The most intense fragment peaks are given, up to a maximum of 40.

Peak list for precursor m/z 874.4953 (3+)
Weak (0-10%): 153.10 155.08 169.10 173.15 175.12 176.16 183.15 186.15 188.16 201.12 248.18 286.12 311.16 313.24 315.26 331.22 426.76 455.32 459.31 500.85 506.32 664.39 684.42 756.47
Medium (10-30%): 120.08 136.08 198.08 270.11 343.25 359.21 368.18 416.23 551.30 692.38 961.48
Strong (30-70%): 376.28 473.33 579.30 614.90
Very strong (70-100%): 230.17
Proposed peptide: (+229.16)-EGYLPGDLGFDPMGLK(+229.16)PK(+229.16) (0.99)
Formula: C113[13C]12H196N23[15N]3O32S; Calculated mass: 2620.4543 Da; Intensity explained: 74%; Bonds covered: 9 of 17; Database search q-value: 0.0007; Stretches of unproven order: P5-D7, L8-D11, P12-M13, G14-K16
Annotation: 120.08 = imm F, 136.08 = imm Y, 155.08 = int(PG), 230.17 = tag ion, 270.11 = int(PGD), 286.12 = int(PMG), 331.22 = a(1), 359.21 = b(1), 376.28 = y(1), 416.23 = b(2), 455.32 = y(2)-H2O, 473.33 = y(2), 500.85 = y(5)(2+), 551.30 = a(3), 579.30 = b(3), 614.90 = y(7)(2+), 664.39 = a(4), 692.38 = b(4), 756.47 = int(PMGLK(+229.16)), 961.48 = b(7)

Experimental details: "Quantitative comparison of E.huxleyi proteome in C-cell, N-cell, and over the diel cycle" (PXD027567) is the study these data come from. Sample source (organism): Emiliania huxleyi. The peptides result from digestion with trypsin. The instrument was Q Exactive HF, and the fragmentation method was HCD.